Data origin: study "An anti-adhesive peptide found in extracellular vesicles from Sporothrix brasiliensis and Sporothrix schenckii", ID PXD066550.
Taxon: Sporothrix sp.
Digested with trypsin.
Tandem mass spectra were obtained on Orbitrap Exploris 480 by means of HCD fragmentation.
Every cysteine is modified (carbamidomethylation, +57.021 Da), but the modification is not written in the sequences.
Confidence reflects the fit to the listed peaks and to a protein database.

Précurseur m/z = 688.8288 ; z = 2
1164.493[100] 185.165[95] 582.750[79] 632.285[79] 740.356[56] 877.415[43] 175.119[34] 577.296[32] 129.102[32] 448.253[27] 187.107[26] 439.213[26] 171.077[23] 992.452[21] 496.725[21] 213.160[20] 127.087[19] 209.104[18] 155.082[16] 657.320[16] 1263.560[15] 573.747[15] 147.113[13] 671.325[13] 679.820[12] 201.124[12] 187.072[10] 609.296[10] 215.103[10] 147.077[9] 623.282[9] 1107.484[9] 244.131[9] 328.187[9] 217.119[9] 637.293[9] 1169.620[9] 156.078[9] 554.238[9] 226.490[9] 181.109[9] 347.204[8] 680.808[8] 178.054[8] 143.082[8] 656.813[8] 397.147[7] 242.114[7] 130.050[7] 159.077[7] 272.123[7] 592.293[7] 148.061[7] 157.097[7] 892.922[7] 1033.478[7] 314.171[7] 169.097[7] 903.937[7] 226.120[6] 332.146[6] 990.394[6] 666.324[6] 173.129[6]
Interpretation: IVGDDHYETATR [very high]
PTMs: none; Calculated monoisotopic mass: 1375.6368 Da; Explained intensity: 67%; Bonds covered: 10 of 11; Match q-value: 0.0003
Fragment assignments: 129.102 [internal VG-CO], 157.097 [internal VG], 175.119 [y1], 185.165 [a2], 213.160 [b2], 272.123 [internal VGD], 347.204 [y3], 439.213 [y7²⁺], 448.253 [y4], 496.725 [y8²⁺], 554.238 [y9²⁺], 573.747 [y10-H2O²⁺], 577.296 [y5], 582.750 [y10²⁺], 609.296 [a6], 623.282 [y11-H2O²⁺], 632.285 [y11²⁺], 637.293 [b6], 679.820 [prec-H2O²⁺], 740.356 [y6], 877.415 [y7], 992.452 [y8], 1107.484 [y9], 1164.493 [y10], 1263.560 [y11]